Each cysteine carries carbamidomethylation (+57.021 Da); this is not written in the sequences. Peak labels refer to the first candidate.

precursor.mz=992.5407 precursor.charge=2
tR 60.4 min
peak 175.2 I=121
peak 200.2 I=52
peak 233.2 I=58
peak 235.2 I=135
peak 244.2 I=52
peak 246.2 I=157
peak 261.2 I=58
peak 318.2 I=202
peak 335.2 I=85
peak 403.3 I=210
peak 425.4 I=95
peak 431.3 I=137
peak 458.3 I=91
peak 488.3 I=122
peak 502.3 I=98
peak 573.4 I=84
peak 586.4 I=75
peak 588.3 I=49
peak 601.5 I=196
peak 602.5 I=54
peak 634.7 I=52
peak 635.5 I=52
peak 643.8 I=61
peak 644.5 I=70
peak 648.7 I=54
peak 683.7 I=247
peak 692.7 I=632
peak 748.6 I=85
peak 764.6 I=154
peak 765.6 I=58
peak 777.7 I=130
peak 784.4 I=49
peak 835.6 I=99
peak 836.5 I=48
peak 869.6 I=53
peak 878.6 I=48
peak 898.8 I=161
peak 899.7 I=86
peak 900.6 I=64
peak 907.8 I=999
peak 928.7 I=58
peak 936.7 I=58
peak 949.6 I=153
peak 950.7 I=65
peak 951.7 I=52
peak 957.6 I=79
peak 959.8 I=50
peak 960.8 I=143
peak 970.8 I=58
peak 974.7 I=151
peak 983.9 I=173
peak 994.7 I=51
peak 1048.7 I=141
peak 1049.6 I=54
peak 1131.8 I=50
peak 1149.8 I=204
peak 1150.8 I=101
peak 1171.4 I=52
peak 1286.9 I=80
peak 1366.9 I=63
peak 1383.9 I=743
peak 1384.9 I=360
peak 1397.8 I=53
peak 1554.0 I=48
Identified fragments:
y1: 175.2
y3: 425.4
y6: 764.6
y8: 949.6
y9: 1048.7
y11: 1286.9
y12: 1383.9
y12(2+): 692.7
y14: 1554.0
y14(2+): 777.7
y16(2+): 907.8
b4: 431.3
b5: 488.3
b6: 601.5
b9: 936.7
y12-NH3: 1366.9
y12-H2O(2+): 683.7
y16-H2O(2+): 898.8
a4: 403.3
a6: 573.4
b8 or y7: 835.6
y10 or b11: 1149.8
precursor-H2O(2+): 983.9
b6+i: 602.5
y6+i: 765.6
y8+i: 950.7
y9+i: 1049.6
y12+i: 1384.9
Leading candidate: AVPYGLPHTVNAPLEHLR
Probability: 99%
Lower-ranked matches: none close
PTMs: none | Monoisotopic mass: 1983.0690 Da | Error: -1.1 ppm | Matched intensity: 67% | Backbone bonds with an ion: 10 of 17 | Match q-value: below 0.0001 | Source protein: Transmembrane protein (TGME49_213910, S8FC61) | Location: 302-319 | Observed mass: 1983.067 Da | Order taken from the database: A1-V2, P3-Y4, H8-T9, N11-A12, P13-E15, H16-L17

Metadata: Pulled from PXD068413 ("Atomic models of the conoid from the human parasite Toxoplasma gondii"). Origin (species): Toxoplasma gondii. Proteins were proteolysed with trypsin. Measured on Orbitrap Eclipse. Expect fragment mass errors of up to 0.5 m/z.